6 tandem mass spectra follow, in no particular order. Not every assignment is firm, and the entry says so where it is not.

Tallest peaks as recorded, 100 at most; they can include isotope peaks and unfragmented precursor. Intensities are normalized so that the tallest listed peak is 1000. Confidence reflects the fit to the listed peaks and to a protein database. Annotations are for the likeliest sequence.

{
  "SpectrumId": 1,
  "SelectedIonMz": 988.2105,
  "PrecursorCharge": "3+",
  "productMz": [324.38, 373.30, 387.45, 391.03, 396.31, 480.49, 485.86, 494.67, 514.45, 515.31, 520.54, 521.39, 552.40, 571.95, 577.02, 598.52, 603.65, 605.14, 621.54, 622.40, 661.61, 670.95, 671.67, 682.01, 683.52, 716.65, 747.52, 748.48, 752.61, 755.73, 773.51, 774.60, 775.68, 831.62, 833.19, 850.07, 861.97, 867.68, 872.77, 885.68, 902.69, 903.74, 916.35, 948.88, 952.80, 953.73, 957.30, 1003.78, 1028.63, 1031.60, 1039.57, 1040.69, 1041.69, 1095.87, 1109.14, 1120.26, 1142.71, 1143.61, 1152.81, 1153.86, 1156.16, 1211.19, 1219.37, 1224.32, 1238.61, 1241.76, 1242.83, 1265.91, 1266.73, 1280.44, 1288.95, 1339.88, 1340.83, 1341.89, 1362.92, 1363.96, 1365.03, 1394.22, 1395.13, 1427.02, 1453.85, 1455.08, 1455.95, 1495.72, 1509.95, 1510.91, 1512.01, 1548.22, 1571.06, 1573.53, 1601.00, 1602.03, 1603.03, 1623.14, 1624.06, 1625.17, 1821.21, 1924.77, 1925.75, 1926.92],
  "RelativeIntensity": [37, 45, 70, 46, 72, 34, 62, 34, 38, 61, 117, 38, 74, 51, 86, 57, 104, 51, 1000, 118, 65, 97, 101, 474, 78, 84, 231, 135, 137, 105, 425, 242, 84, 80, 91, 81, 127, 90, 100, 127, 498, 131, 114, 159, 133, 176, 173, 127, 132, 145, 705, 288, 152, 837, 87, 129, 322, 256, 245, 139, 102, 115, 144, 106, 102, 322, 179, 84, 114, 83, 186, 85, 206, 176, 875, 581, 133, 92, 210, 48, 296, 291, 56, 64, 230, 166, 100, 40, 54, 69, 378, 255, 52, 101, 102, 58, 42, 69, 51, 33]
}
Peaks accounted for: 387.45 is y3, 716.65 is y6, 773.51 is y7, 902.69 is y8, 1039.57 is y9, 520.54 is y9 2+, 1152.81 is y10, 577.02 is y10 2+, 1265.91 is y11, 1362.92 is y12, 682.01 is y12 2+, 1509.95 is y13, 755.73 is y13 2+, 1623.14 is y14, 861.97 is y15 2+, 1821.21 is y16, 683.52 is y18 3+, 747.52 is b6, 1028.63 is b9, 1142.71 is b10, 571.95 is b10 2+, 1241.76 is b11, 621.54 is b11 2+, 1340.83 is b12, 670.95 is b12 2+, 1453.85 is b13, 1601.00 is b14, 1095.87 is b19 2+, 1288.95 is b23 2+, 1395.13 is b25 2+, 885.68 is y8-NH3, 373.30 is b3-H2O, 953.73 is b17-H2O 2+, 748.48 is b6 M+1, 774.60 is y7 M+1, 903.74 is y8 M+1, 1040.69 is y9 M+1, 1143.61 is b10 M+1, 1153.86 is y10 M+1, 1242.83 is b11 M+1, 1341.89 is b12 M+1, 1363.96 is y12 M+1, 1510.91 is y13 M+1, 1602.03 is b14 M+1, 1624.06 is y14 M+1
Possible sequences: {"[Formyl]-SFQAERPALNVVIFPLLHEGLTDVIR": 0.55, "S[Formyl]FQAERPALNVVIFPLLHEGLTDVIR": 0.20}
The site of the modification is ambiguous.

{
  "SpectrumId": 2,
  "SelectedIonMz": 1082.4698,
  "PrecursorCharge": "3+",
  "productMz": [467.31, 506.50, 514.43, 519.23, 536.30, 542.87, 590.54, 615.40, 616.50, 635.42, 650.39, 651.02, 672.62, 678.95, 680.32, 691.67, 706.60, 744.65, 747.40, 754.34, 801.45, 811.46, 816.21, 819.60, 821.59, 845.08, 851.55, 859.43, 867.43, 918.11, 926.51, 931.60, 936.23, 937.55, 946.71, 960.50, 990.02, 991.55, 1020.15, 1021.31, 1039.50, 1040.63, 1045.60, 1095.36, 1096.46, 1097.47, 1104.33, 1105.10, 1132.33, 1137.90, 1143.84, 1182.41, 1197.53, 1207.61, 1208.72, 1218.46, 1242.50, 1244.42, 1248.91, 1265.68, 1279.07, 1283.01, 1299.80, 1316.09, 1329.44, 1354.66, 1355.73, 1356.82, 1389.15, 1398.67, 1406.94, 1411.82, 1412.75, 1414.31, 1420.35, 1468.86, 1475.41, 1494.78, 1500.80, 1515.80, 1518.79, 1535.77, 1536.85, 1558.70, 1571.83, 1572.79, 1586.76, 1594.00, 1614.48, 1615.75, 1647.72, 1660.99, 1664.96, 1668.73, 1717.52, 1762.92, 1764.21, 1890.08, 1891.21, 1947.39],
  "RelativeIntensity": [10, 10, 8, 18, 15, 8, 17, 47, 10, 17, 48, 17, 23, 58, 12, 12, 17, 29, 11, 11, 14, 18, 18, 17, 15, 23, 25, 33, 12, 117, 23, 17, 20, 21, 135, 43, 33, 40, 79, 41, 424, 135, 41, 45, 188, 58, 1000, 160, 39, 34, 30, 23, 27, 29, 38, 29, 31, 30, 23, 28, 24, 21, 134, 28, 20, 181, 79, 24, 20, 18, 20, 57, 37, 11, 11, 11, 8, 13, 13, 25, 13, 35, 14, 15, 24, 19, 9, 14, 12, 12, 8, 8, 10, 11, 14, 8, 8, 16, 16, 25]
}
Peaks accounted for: 615.40 is y5, 960.50 is y8, 678.95 is y11 2+, 918.11 is y15 2+, 946.71 is y16 2+, 1020.15 is y17 2+, 1104.33 is y19 2+, 1299.80 is y22 2+, 926.51 is b7, 1039.50 is b8, 1207.61 is b10, 1354.66 is b11, 1558.70 is b13, 1316.09 is b22 2+, 616.50 is y5 M+1, 1040.63 is b8 M+1, 1355.73 is b11 M+1
Possible sequences: {"YEEPEYDIPAFGFDSEPE[Carbamidomethyl]LSEEPVEDR": 0.30, "YEEPEYDIPAFGFDSE[Carbamidomethyl]PELSEEPVEDR": 0.20, "YEEPEYDIPAFGFD[Carbamidomethyl]SEPELSEEPVEDR": 0.15}
The site of the modification is ambiguous.

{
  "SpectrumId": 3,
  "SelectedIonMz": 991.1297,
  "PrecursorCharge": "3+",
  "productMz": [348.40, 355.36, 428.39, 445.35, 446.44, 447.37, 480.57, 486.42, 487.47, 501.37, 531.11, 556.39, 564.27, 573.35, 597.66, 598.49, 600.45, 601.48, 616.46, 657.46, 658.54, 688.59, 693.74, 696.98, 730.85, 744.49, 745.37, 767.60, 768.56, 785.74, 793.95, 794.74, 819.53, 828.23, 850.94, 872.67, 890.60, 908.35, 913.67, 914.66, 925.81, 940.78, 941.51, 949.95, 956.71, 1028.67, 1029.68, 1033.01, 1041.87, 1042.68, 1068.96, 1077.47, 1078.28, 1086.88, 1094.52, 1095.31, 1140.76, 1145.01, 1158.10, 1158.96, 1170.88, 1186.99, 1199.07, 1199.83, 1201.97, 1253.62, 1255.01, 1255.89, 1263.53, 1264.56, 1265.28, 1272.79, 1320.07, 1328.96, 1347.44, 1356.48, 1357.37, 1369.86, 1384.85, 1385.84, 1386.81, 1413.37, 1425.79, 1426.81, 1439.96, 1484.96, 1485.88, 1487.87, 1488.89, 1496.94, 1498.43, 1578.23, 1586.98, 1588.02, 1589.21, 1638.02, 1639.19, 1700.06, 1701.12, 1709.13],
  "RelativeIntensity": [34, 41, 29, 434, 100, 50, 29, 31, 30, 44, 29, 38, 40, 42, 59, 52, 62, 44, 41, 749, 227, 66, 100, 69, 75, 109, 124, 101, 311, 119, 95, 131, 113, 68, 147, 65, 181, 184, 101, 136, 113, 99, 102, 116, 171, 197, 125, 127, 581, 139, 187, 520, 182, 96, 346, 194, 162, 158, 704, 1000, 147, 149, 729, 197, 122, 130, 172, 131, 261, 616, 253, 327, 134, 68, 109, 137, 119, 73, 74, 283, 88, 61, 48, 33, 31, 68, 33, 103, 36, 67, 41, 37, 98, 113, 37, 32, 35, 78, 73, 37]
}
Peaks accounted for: none made
Possible sequences: no peptide assigned

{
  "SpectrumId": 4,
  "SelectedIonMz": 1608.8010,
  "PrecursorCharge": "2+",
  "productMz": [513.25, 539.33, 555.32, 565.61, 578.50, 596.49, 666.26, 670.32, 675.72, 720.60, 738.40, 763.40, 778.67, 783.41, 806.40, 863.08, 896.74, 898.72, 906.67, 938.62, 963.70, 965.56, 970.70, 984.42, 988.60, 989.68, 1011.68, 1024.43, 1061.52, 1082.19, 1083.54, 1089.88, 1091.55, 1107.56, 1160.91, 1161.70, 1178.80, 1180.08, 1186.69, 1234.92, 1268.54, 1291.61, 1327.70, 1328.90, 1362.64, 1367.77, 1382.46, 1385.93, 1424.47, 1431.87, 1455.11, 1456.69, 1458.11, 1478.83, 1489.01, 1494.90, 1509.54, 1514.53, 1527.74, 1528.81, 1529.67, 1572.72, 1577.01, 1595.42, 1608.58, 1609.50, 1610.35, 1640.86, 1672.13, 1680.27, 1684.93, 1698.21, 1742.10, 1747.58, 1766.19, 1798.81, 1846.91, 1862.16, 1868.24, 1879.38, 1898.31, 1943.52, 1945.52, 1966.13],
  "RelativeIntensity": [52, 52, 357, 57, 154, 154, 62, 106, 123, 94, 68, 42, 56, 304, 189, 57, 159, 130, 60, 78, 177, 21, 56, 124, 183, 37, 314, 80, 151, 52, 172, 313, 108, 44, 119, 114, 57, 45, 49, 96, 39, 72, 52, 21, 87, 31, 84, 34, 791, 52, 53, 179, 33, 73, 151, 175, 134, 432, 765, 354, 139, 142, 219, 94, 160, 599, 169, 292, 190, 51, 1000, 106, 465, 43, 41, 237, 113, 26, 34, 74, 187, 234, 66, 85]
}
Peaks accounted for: 555.32 is y4, 670.32 is y5, 783.41 is y6, 1011.68 is y8, 1327.70 is y11, 1456.69 is y12, 1527.74 is y13, 1640.86 is y14, 1742.10 is y15, 1424.47 is y26 2+, 596.49 is b6, 806.40 is b8, 1107.56 is b11, 1178.80 is b12, 1577.01 is b16, 578.50 is b6-H2O, 988.60 is b10-H2O, 778.67 is a8, 1862.16 is a19, 989.68 is b10-H2O M+1, 1328.90 is y11 M+1, 1528.81 is y13 M+1
Possible sequences: {"[Carbamidomethyl]-IAGAPEPLTVTAPSLTIAENMADLIDGYC[Carbamidomethyl]R": 0.65}

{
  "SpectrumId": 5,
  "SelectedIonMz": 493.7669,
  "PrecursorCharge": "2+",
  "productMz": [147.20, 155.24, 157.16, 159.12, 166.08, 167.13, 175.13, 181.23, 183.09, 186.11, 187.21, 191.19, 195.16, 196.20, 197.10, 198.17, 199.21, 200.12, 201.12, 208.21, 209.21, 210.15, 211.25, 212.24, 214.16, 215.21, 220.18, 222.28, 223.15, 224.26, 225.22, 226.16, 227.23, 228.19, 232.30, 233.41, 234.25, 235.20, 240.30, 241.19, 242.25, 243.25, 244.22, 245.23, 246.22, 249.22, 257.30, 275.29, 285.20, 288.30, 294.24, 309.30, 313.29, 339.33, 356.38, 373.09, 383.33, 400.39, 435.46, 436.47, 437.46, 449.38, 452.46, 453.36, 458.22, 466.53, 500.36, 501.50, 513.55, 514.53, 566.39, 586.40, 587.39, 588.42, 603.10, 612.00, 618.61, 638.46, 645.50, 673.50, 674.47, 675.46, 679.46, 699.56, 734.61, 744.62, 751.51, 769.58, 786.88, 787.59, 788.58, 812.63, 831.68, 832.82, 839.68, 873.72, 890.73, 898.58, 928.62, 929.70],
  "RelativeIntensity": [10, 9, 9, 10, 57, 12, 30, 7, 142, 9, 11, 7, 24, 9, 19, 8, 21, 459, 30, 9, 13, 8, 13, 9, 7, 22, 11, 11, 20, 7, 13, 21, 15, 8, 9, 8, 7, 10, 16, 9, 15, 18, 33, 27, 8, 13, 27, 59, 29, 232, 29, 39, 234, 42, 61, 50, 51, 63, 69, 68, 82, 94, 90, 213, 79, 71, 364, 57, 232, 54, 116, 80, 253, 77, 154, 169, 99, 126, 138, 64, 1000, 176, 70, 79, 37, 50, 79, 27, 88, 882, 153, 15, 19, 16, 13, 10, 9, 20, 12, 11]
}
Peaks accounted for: 175.13 is y1, 288.30 is y2, 500.36 is y4, 587.39 is y5, 294.24 is y5 2+, 674.47 is y6, 787.59 is y7, 200.12 is b2, 313.29 is b3, 400.39 is b4, 699.56 is b7, 769.58 is y7-H2O, 898.58 is y8-NH3, 449.38 is y8-H2O 2+, 183.09 is b2-NH3, 383.33 is b4-NH3, 566.39 is b6-H2O, 501.50 is y4 M+1, 588.42 is y5 M+1, 675.46 is y6 M+1, 788.58 is y7 M+1
Possible sequences: {"AQISSPN[Deamidated]LR": 0.98}
Elemental formula: C41H71N13O15
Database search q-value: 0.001

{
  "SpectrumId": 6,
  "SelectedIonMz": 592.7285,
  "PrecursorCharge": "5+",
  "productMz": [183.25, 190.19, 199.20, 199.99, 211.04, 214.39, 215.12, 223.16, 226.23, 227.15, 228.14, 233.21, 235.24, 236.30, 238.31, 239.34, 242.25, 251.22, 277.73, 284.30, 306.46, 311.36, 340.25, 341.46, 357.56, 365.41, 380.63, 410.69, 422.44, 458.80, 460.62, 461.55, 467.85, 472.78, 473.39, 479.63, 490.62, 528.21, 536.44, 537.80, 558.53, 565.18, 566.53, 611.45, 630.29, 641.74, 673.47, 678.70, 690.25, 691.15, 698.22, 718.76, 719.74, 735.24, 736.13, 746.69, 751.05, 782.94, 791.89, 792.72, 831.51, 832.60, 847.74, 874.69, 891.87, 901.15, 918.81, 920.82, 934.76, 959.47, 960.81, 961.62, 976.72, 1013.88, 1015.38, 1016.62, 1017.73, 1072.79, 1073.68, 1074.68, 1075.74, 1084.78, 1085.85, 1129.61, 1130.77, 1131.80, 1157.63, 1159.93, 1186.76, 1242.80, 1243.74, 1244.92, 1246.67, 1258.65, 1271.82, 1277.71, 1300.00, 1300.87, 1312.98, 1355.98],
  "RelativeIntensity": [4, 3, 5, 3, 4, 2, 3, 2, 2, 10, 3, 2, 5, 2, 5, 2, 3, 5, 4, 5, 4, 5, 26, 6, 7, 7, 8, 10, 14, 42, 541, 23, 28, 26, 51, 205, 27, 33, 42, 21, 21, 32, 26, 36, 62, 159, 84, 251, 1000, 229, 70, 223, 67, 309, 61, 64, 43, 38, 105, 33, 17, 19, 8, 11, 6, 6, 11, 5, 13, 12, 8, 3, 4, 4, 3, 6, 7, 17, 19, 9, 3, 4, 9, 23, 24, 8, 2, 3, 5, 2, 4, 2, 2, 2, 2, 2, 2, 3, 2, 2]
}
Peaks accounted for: 467.85 is y8 2+, 641.74 is y11 2+, 690.25 is y12 2+, 746.69 is y13 2+, 1129.61 is b11, 678.70 is b13 2+, 735.24 is b14 2+, 791.89 is b15 2+
Possible sequences: {"GPALAEH[Carbamidomethyl]PGELPELLPPIHPGLLHLER": 0.10, "GPALAEHPGE[Carbamidomethyl]LPELLPPIHPGLLHLER": 0.10, "GPALAEHPGELPE[Carbamidomethyl]LLPPIHPGLLHLER": 0.10, "GPALAE[Carbamidomethyl]HPGELPELLPPIHPGLLHLER": 0.05}
The site of the modification is ambiguous.

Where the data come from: The material is from Homo sapiens. Proteins were digested with trypsin. The peptides were measured on LTQ Orbitrap Velos. Fragment masses are of low resolution, good to about 0.5 m/z.